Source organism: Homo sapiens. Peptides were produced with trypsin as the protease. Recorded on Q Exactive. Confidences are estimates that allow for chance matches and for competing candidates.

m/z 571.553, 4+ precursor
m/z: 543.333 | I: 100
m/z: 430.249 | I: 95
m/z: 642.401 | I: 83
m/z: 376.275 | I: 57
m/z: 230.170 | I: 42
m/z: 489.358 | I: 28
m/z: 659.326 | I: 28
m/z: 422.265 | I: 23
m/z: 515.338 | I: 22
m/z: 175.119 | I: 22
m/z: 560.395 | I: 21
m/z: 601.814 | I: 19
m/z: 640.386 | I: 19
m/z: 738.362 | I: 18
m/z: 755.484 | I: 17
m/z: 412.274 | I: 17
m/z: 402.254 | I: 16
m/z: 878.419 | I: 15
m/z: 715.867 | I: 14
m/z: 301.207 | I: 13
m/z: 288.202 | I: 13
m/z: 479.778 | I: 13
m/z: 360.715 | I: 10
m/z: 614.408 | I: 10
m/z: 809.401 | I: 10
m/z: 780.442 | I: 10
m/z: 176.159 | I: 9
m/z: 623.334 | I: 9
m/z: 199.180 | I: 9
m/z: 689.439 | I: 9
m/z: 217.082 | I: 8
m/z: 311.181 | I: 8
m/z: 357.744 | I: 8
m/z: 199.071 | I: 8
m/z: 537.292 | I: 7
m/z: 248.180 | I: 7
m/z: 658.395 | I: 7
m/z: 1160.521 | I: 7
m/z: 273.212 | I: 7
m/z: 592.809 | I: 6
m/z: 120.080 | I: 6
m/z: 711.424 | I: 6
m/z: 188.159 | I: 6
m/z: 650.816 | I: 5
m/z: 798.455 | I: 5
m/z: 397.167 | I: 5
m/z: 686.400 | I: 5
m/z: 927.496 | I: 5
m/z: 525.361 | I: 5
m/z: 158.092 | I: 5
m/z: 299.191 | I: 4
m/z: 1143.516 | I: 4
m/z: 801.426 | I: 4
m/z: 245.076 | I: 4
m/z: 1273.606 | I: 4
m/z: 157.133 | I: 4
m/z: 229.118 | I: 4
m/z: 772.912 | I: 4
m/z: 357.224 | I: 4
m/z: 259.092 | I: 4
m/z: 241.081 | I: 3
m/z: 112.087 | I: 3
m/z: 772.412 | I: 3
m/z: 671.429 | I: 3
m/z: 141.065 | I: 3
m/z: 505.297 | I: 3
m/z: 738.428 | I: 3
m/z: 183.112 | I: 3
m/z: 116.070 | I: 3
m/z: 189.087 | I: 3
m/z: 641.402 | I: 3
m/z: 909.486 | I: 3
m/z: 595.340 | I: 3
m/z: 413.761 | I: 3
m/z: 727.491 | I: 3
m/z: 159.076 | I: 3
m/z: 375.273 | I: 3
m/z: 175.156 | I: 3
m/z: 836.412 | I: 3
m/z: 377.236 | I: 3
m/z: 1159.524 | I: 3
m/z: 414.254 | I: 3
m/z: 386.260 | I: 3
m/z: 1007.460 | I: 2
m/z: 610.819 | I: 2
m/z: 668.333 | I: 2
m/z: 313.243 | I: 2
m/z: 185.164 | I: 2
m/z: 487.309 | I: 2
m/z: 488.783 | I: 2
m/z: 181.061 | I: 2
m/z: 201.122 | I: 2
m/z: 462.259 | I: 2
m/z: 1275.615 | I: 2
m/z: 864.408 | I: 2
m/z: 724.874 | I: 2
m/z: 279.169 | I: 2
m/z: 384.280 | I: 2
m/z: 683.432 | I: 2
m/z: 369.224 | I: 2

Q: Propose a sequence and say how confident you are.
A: (+229.16)-AELVLIDEDDEK(+229.16)S(+79.97)LR
Estimated probability: 99%

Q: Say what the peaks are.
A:
112.087 imm. R-NH3
158.092 y1-NH3
175.119 y1
201.122 int ID-CO
217.082 int DE-CO
229.118 int ID
230.170 intact tag
245.076 int DE
273.212 a1
288.202 y2
301.207 b1
357.224 y3-H3PO4
357.744 y4-H3PO4++
402.254 a2
422.265 y5-H3PO4++
430.249 b2
479.778 y6-H3PO4++
487.309 int EK(+229.16)
515.338 a3
537.292 y7-H3PO4++
543.333 b3
601.814 y8-H3PO4++
614.408 a4
642.401 b4
659.326 y9-H3PO4++
715.867 y10-H3PO4++
727.491 a5
755.484 b5
772.412 y11-H3PO4++
772.912 y11-H3PO4++ iso1

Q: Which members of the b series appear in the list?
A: b1, b2, b3, b4 and b5.